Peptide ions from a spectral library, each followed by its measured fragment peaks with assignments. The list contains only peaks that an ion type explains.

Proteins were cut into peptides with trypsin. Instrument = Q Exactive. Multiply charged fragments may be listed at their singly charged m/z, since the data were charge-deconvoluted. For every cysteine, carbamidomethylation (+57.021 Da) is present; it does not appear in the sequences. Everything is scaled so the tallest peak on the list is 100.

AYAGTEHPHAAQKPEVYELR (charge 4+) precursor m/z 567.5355
```
x=101.071 y=4.7 <imm. Q>
x=110.071 y=14.4 <imm. H>
x=129.066 y=1.8 <internal AG>
x=136.075 y=100.0 <imm. Y>
x=175.119 y=6.5 <y1>
x=199.107 y=4.5 <internal PE-28>
x=207.112 y=60.2 <a2>
x=209.103 y=1.7 <internal HA>
x=227.102 y=8.9 <internal PE>
x=235.109 y=17.8 <b2>
x=235.144 y=6.9 <internal VY-28>
x=249.098 y=1.5 <internal EH-18>
x=263.137 y=2.7 <internal VY>
x=267.108 y=2.3 <internal EH>
x=288.202 y=16.0 <y2>
x=306.150 y=1.7 <b3>
x=326.170 y=3.7 <internal PEV>
x=377.194 y=1.8 <internal PHAA>
x=505.250 y=2.9 <internal PHAAQ>
x=580.306 y=4.6 <y4>
x=633.340 y=2.8 <internal PHAAQK>
x=679.373 y=11.3 <y5>
x=730.324 y=6.5 <b7>
x=808.414 y=6.3 <y6>
x=905.471 y=62.7 <y7>
x=1033.557 y=3.0 <y8>
x=1303.693 y=2.2 <y11>
x=1440.756 y=3.8 <y12>
x=1537.810 y=14.3 <y13>
x=1656.853 y=1.7 <y14-18>
x=1961.972 y=5.9 <y17>
x=2033.010 y=13.2 <y18>
```
Confidence in the match: 99%

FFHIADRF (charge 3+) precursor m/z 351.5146
```
x=110.071 y=26.3 <imm. H>
x=112.087 y=1.1 <imm. R-17>
x=120.080 y=100.0 <imm. F>
x=223.154 y=6.3 <internal HI-28>
x=251.149 y=2.8 <internal HI>
x=257.139 y=7.3 <internal FH-28>
x=285.133 y=25.7 <internal FH>
x=305.159 y=2.3 <y2-17>
x=322.186 y=8.5 <y2>
x=398.217 y=1.3 <internal FHI>
x=414.188 y=1.6 <b3-18>
x=432.202 y=2.6 <b3>
x=437.211 y=3.0 <y3>
x=456.255 y=1.1 <internal IADR>
x=508.250 y=20.5 <y4>
x=621.332 y=26.3 <y5>
x=758.390 y=15.3 <y6>
x=905.456 y=1.8 <y7>
```
Confidence in the match: 99%

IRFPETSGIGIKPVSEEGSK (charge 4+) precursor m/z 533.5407
```
x=102.054 y=5.0 <imm. E>
x=120.080 y=69.2 <imm. F>
x=129.102 y=100.0 <y1-18>
x=130.086 y=9.0 <y1-17>
x=143.117 y=27.5 <internal GI-28>
x=145.060 y=4.3 <internal SG>
x=147.112 y=15.1 <y1>
x=169.132 y=9.3 <internal PV-28>
x=171.075 y=7.0 <internal TS-18>
x=171.112 y=7.9 <internal GI>
x=189.086 y=3.5 <internal TS>
x=197.127 y=5.9 <internal PV>
x=217.080 y=3.9 <internal SE>
x=227.102 y=3.9 <internal PE>
x=228.133 y=6.4 <internal GIG>
x=253.165 y=20.8 <b2-17>
x=270.191 y=13.7 <b2>
x=291.163 y=10.8 <y3>
x=315.164 y=4.8 <internal SGIG>
x=402.195 y=4.4 <y4-18>
x=417.257 y=23.2 <b3>
x=420.205 y=8.7 <y4>
x=615.357 y=13.5 <a5>
x=636.281 y=20.0 <y6>
x=643.352 y=24.1 <b5>
x=694.373 y=5.5 <y14^2+>
x=726.383 y=8.1 <b6-18>
x=735.349 y=5.1 <y7>
x=813.417 y=3.4 <b7-18>
x=814.387 y=6.2 <y8-18>
x=832.398 y=78.1 <y8>
x=870.434 y=3.3 <b8-18>
x=888.449 y=18.4 <b8>
x=960.492 y=17.6 <y9>
x=1130.597 y=24.3 <y11>
x=1243.677 y=4.4 <y12>
x=1300.702 y=17.9 <y13>
```
Confidence in the match: 99%

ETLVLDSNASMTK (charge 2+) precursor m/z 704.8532
```
x=102.055 y=8.5 <a1>
x=129.102 y=26.6 <y1-18>
x=130.086 y=7.1 <y1-17>
x=147.112 y=15.7 <y1>
x=185.164 y=29.5 <internal LV-28>
x=187.144 y=6.2 <internal TL-28>
x=201.122 y=11.3 <internal LD-28>
x=203.067 y=6.1 <internal DS>
x=203.102 y=17.2 <a2>
x=213.086 y=92.9 <b2-18>
x=213.159 y=15.5 <internal LV>
x=215.139 y=9.6 <internal TL>
x=229.116 y=3.3 <internal LD>
x=230.149 y=4.2 <y2-18>
x=231.097 y=29.0 <b2>
x=248.159 y=13.5 <y2>
x=273.119 y=4.1 <internal SNA>
x=326.169 y=100.0 <b3-18>
x=344.179 y=39.1 <b3>
x=379.199 y=13.0 <y3>
x=388.145 y=9.0 <internal DSNA>
x=415.252 y=5.7 <a4>
x=425.236 y=11.4 <b4-18>
x=443.248 y=3.6 <b4>
x=466.231 y=22.3 <y4>
x=537.263 y=7.7 <y5>
x=651.306 y=4.4 <y6>
x=738.339 y=37.5 <y7>
x=853.364 y=72.2 <y8>
x=966.447 y=96.0 <y9>
x=1065.510 y=29.7 <y10>
```
Confidence in the match: 99%

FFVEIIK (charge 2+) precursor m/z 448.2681
```
x=120.081 y=100.0 <imm. F>
x=129.102 y=3.9 <y1-18>
x=130.086 y=3.8 <y1-17>
x=147.112 y=6.8 <y1>
x=219.149 y=2.4 <internal FV-28>
x=229.117 y=14.8 <internal VE>
x=243.134 y=2.7 <internal EI>
x=247.144 y=2.9 <internal FV>
x=260.196 y=11.3 <y2>
x=267.148 y=24.8 <a2>
x=295.143 y=5.0 <b2>
x=342.202 y=7.9 <internal VEI>
x=373.279 y=3.8 <y3>
x=376.186 y=6.9 <internal FVE>
x=489.268 y=3.9 <internal FVEI>
x=502.324 y=4.2 <y4>
x=601.389 y=16.1 <y5>
x=748.451 y=7.4 <y6>
```
Confidence in the match: 99%